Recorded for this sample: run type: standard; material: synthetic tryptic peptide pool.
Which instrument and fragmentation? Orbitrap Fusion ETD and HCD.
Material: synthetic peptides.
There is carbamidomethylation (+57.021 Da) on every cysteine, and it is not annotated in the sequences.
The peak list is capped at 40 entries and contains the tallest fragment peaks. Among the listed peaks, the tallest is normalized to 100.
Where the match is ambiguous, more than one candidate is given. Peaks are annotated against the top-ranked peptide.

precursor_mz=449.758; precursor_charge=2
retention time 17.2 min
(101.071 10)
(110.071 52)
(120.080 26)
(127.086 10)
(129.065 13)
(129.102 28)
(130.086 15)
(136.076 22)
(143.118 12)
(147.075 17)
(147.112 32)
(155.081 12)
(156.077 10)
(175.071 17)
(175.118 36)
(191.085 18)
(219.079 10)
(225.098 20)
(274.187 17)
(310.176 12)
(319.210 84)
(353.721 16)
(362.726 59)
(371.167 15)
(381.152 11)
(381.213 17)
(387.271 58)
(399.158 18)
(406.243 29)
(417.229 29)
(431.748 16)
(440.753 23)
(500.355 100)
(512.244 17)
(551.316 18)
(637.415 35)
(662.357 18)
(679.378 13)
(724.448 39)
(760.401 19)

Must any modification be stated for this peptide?
Nope.

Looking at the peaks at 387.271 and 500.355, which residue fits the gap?
The gap comes to 113.084. The residue that fits is leucine or isoleucine (L/I), residue mass 113.084.

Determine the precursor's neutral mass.
Neutral mass = 2 × (m/z − 1.00728) = 897.501 Da.

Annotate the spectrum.
110.071 → immonium H
147.075 → a2
175.071 → b2
175.118 → y1
225.098 → internal-SH
274.187 → y2
319.210 → y5++
353.721 → y6-H2O++
362.726 → y6++
371.167 → a4
381.152 → b4-H2O
387.271 → y3
399.158 → b4
406.243 → y7++
440.753 → p-H2O++
500.355 → y4
512.244 → b5
637.415 → y5
724.448 → y6

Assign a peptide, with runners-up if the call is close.
#1 SSSHLLVR | 99%

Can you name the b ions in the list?
b2, b4 and b5.

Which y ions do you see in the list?
y1, y2, y3, y4, y5, y6 and y7.

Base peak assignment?
That's y4 at m/z 500.355, in other words the last 4 residues (LLVR), charge 1+.

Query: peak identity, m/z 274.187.
That peak, m/z 274.187, is y2: the last 2 residues (VR), charge 1+.